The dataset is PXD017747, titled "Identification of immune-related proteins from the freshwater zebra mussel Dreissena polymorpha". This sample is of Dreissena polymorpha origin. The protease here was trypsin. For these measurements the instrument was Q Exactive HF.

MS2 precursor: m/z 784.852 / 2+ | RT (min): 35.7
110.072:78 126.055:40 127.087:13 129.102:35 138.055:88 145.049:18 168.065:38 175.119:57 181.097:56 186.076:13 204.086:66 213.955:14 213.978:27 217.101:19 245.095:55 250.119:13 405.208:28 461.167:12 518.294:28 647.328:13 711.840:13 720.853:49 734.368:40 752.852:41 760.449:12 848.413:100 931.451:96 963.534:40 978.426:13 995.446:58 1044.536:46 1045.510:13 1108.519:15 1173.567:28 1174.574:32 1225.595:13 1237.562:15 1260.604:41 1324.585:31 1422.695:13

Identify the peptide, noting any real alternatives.
M[Oxidation]PSEIM[Oxidation]NSELTER
ID confidence: 99%

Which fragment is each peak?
[(175.119, "y1"), (405.208, "y3"), (518.294, "y4"), (647.328, "y5"), (734.368, "y6"), (848.413, "y7"), (995.446, "y8"), (1108.519, "y9"), (1237.562, "y10"), (1324.585, "y11"), (245.095, "b2"), (461.167, "b4"), (931.451, "y8-CH4SO"), (978.426, "y8-NH3"), (1044.536, "y9-CH4SO"), (1173.567, "y10-CH4SO"), (1260.604, "y11-CH4SO"), (181.097, "b2-CH4SO"), (217.101, "a2"), (752.852, "prec-CH4SO++"), (1174.574, "y10-CH4SO iso1")]